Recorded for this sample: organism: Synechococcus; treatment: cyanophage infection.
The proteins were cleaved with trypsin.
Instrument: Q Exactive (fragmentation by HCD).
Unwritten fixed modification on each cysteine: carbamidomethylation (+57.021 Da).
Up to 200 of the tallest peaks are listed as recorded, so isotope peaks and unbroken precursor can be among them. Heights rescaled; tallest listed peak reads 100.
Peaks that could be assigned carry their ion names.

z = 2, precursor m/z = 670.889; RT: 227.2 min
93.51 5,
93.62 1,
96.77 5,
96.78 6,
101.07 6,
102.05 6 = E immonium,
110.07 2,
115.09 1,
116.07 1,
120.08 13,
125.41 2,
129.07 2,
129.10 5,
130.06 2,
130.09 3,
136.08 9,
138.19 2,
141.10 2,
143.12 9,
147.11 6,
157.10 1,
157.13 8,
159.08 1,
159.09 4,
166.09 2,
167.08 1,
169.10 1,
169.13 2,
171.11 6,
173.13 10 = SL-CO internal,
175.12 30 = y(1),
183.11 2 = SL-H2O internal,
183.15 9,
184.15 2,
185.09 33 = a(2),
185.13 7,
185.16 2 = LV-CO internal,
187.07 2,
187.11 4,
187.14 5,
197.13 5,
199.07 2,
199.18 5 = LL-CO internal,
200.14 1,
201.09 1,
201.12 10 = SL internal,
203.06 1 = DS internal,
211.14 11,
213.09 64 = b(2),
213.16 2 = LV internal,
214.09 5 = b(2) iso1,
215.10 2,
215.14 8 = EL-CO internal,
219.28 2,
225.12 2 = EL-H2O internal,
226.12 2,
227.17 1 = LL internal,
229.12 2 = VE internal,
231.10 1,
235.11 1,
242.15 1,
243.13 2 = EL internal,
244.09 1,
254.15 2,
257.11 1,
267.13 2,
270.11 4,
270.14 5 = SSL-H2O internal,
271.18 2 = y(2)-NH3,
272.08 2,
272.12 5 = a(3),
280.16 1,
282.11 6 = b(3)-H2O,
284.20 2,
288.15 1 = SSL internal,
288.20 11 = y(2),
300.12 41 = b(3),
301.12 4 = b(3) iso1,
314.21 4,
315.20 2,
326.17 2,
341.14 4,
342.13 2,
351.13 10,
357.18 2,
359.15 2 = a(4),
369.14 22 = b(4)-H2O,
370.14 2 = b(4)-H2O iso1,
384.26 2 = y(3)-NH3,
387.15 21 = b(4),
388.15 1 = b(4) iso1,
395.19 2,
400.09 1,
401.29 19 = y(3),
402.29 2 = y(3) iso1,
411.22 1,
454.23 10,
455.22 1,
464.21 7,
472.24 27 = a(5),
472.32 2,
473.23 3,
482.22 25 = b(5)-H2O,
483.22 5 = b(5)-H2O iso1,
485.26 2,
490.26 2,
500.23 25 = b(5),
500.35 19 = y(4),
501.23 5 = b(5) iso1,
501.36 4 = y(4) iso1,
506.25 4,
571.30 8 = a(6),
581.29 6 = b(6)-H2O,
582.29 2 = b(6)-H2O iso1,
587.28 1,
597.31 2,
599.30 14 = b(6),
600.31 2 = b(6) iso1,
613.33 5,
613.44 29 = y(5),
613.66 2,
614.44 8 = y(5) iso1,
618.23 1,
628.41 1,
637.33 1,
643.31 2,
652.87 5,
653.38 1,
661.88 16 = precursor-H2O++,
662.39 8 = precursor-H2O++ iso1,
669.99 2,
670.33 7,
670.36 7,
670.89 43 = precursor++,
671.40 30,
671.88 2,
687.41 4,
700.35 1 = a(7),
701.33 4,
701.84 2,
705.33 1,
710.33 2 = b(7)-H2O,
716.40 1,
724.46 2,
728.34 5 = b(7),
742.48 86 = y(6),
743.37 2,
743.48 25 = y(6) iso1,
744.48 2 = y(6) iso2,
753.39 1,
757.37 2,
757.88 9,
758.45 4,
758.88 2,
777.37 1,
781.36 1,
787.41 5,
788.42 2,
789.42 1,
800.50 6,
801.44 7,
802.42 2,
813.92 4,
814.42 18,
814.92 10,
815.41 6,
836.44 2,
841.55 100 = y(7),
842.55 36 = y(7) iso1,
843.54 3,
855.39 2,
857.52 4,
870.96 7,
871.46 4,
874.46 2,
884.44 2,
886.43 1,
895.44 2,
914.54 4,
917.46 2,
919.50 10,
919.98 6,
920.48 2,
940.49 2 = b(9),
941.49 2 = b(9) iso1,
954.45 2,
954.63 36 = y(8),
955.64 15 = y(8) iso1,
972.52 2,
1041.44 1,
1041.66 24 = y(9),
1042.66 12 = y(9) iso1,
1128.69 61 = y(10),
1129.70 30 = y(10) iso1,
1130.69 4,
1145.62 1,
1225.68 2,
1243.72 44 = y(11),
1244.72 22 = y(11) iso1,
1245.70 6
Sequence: PDSSLVELVLLR
Match confidence: firm, 99%
PTMs: none | Molecular formula: C60H105N15O19 | Calculated mass: 1339.7711 Da | Order not shown by the fragments: none